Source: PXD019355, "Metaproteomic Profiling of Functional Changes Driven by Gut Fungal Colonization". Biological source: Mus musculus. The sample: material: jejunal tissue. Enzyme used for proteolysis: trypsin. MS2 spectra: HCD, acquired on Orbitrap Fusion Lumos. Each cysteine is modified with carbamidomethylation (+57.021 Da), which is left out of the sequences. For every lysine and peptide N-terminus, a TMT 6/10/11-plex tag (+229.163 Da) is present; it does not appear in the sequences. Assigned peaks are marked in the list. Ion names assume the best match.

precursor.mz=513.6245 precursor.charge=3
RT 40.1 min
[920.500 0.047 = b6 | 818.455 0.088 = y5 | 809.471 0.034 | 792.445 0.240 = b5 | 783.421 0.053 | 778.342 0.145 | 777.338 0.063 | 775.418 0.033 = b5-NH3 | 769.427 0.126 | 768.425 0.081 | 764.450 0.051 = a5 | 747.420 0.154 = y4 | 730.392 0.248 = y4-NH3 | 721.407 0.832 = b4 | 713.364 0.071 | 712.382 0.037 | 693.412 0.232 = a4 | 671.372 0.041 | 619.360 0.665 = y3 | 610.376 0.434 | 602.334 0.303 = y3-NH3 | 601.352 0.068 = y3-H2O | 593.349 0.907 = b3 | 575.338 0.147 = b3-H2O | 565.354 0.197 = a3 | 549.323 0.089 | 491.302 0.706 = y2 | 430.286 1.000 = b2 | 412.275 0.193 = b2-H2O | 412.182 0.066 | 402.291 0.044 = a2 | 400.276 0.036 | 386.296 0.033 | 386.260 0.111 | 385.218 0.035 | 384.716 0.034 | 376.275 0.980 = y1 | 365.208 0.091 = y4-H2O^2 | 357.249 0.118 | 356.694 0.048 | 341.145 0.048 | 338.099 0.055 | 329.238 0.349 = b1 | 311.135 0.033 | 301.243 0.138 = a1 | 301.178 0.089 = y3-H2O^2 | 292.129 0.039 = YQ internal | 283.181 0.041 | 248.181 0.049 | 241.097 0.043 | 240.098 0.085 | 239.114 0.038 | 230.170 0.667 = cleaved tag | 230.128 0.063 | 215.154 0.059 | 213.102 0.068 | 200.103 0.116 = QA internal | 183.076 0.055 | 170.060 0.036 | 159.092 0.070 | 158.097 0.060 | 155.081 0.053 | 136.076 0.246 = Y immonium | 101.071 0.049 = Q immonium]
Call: VTYQAQQDK
Conf.: 0.99
Competing matches: -
Modified residues: only the fixed ones
Precursor mass error: +0.7 ppm
Intensity explained: 78%
Cleavages seen: 8 of 8
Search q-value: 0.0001
Protein's organism: Mus musculus
Observed mass: 1537.852 Da